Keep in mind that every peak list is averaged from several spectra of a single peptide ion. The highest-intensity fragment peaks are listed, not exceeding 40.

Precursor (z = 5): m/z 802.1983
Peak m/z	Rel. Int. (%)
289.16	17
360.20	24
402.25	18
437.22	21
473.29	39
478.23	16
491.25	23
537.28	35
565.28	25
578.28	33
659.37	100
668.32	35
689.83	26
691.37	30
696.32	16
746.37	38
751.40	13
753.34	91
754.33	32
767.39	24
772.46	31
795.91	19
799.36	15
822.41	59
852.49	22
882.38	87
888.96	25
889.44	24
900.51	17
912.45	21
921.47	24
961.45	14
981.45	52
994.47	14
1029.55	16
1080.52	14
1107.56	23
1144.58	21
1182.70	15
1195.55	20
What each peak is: 437.22 is y3 | 565.28 is y4 | 696.32 is y5 | 753.34 is y6 | 882.38 is y7 | 981.45 is y8 | 1080.52 is y9 | 1195.55 is y10 | 754.33 is y6 13C
Top candidate: LIAEAMDKVGKEGVITVEDGTGLQDELDVVEGMQFDR
Estimated confidence: highly likely
Competing matches: none found
PTMs: none
Chemical formula: C171H280N44O62S2
Calculated monoisotopic mass: 4005.9551 Da
Taxon: Escherichia coli
Residues the ladder does not order: L1-L27, F35-R37

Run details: Organism of origin: Escherichia coli. Precursors were fragmented using HCD.